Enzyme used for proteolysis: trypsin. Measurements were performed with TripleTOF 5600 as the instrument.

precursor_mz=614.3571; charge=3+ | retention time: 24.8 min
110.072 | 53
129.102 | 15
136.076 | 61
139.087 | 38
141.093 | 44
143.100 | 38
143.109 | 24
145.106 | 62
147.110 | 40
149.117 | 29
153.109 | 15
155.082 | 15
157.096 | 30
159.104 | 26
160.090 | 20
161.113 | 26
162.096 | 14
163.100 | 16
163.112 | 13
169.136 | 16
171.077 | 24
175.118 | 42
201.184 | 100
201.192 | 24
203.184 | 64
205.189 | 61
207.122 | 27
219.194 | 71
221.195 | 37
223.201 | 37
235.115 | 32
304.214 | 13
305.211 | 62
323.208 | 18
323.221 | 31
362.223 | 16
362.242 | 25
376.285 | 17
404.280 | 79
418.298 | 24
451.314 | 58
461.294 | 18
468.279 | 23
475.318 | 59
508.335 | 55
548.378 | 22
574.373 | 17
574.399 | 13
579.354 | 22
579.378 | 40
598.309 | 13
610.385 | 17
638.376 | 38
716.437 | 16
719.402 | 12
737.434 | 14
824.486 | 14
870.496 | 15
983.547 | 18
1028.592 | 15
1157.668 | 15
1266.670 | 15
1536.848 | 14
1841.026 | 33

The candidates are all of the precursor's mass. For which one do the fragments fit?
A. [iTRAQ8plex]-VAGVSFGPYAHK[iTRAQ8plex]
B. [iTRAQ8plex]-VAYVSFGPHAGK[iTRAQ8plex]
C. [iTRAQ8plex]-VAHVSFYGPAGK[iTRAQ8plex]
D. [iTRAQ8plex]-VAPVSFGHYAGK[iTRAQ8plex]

B - [iTRAQ8plex]-VAYVSFGPHAGK[iTRAQ8plex]. Ion matches (b and y): 4 for A, 11 for B, 6 for C and 6 for D.

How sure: 99%
Marked peaks:
m/z 404.280: b1
m/z 305.211: tag ion
m/z 136.076: imm(Y)
m/z 475.318: b2
m/z 451.314: y1
m/z 508.335: y2
m/z 110.072: imm(H)
m/z 579.378: y3
m/z 638.376: b3
m/z 376.285: a1
m/z 610.385: a3
m/z 716.437: y4
m/z 1028.592: b7
m/z 870.496: y6
m/z 824.486: b5
m/z 719.402: y11(2+)